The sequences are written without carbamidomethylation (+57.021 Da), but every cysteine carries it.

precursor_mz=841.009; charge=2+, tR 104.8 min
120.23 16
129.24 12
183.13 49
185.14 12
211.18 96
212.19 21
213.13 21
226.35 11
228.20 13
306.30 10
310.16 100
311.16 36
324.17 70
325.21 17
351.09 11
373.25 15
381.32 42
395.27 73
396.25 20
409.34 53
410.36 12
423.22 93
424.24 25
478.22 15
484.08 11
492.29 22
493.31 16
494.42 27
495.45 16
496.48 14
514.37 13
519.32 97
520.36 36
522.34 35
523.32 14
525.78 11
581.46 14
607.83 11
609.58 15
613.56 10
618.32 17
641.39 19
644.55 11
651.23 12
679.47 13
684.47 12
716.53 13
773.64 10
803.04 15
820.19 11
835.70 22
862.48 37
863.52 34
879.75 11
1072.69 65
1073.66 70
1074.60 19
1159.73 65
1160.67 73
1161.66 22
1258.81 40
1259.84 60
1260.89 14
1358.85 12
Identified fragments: 120.23 Imm-F | 183.13 a2 | 211.18 b2 | 306.30 b3-H2O | 324.17 b3 | 351.09 y3 | 423.22 b4 | 424.24 b4+i | 494.42 a5 | 519.32 y5 | 520.36 y5+i | 522.34 b5 | 523.32 b5+i | 581.46 a6 | 618.32 y6 | 679.47 y13^2 | 862.48 y8 | 1072.69 y10 | 1159.73 y11 | 1258.81 y12 | 1259.84 b12 | 1260.89 b12+i
Leading candidate: LPLVVSPLPFVPAGFK
How sure: very strong, 99%
Modified residues: none | Molecular formula: C85H133N17O18 | Theoretical neutral mass: 1680.0015 Da | Bonds covered: 10 of 15 | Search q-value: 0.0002 | Source protein: aminomethyltransferase (gcvT, A0A2N9AXB7) | Measured neutral mass: 1680.003 Da | Order taken from the database: L1-P2, P7-L8, P9-F10, G14-K16

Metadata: This one is from Methylorubrum extorquens PA1. Conditions of this sample: strain: PA1; material: bacterial cells. The enzyme used for digestion was trypsin. Fragment spectra were generated by HCD and measured on Orbitrap Fusion. Fragments were measured at unit resolution, so match them within 0.5 m/z.